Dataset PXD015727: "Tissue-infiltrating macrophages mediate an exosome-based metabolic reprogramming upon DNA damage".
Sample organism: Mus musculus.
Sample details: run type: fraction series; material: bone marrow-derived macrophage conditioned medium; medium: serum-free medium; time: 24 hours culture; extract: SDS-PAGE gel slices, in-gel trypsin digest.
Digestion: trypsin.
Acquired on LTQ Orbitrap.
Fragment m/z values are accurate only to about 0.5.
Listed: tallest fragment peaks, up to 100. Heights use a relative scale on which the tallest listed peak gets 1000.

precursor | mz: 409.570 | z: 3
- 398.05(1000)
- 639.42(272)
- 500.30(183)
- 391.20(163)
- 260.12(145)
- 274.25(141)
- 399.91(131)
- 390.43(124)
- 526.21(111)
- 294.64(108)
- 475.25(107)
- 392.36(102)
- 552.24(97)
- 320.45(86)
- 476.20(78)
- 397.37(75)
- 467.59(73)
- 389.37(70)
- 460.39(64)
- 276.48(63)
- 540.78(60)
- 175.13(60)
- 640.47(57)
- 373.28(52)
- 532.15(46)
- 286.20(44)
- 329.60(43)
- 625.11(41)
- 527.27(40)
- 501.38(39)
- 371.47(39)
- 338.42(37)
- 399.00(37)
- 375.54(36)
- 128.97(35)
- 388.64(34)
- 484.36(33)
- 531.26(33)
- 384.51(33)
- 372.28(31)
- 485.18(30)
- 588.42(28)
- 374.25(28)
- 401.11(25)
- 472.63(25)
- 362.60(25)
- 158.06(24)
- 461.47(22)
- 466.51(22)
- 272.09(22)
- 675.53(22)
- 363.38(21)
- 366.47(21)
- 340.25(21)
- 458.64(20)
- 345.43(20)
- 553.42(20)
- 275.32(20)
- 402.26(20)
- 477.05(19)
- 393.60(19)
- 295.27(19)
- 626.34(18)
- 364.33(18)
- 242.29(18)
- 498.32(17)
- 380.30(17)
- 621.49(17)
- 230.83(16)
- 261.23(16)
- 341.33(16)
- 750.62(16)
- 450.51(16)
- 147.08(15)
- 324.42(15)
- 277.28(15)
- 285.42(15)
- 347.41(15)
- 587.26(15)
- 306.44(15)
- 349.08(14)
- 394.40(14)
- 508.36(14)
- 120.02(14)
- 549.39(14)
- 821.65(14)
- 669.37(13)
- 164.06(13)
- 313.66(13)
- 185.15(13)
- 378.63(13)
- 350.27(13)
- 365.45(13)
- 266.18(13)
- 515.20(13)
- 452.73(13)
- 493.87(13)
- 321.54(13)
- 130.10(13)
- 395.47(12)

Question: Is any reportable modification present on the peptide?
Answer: No.

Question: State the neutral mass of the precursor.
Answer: 1225.688 Da, which is the difference m/z − 1.00728 multiplied by 3.

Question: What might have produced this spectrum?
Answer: FKLAQSYELK (98%)

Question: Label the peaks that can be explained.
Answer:
639.42: y5
294.64: b5(2+)
475.25: b8-18(2+)
552.24: y4
320.45: y5(2+)
460.39: b4
640.47: y5+i
338.42: b6(2+)
484.36: b8(2+)
588.42: b5
461.47: b4+i
675.53: b6
553.42: y4+i

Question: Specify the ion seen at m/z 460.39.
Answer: What appears at m/z 460.39 is b4, namely the first 4 residues (FKLA), charge 1+.

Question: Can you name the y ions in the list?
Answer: y4 and y5.

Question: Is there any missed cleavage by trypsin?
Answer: Uncut after K2; total 1.

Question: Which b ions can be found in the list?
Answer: b4, b5, b6 and b8.